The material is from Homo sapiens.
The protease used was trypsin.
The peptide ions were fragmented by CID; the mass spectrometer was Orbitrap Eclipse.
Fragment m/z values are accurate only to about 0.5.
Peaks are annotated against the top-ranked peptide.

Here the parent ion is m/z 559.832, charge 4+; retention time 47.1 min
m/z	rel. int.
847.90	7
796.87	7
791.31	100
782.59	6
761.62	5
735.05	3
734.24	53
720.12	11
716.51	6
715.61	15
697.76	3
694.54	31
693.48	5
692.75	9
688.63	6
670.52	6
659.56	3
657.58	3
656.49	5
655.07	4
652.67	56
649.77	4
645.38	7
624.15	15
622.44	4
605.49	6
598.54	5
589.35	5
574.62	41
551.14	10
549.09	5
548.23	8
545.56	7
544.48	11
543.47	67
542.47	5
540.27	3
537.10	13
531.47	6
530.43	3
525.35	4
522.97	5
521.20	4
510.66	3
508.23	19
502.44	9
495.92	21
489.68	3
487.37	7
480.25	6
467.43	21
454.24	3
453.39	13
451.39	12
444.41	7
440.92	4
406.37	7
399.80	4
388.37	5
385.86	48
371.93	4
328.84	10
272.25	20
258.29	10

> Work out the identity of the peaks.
[(444.41, "y4"), (715.61, "y7 +GDV"), (574.62, "y8^2 +K(+304.21)"), (624.15, "y9^2 +V"), (652.67, "y10^2 +G"), (734.24, "y11^2 +Y"), (791.31, "y12^2 +N"), (406.37, "b1 +(+304.21)-T"), (656.49, "b3 +HI"), (328.84, "b3^2"), (385.86, "b4^2 +N"), (467.43, "b5^2 +Y"), (495.92, "b6^2 +G"), (508.23, "b8^3 +VK(+304.21)"), (272.25, "b2^2 or y5^2"), (543.47, "y5 or b2"), (716.51, "y7 isotope")]

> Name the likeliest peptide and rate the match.
(+304.21)-THINYGVK(+304.21)GDVAVVR
Estimated confidence: near certain, 99%

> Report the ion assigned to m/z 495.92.
At m/z 495.92 the ion is b6^2, which denotes the first 6 residues (THINYG), charge 2+.

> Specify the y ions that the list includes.
y4, y7, y8, y9, y10, y11 and y12.

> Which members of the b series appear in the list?
b1, b3, b4, b5, b6 and b8.

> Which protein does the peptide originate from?
Trifunctional enzyme subunit alpha, mitochondrial (HADHA, P40939), residues 39 to 53.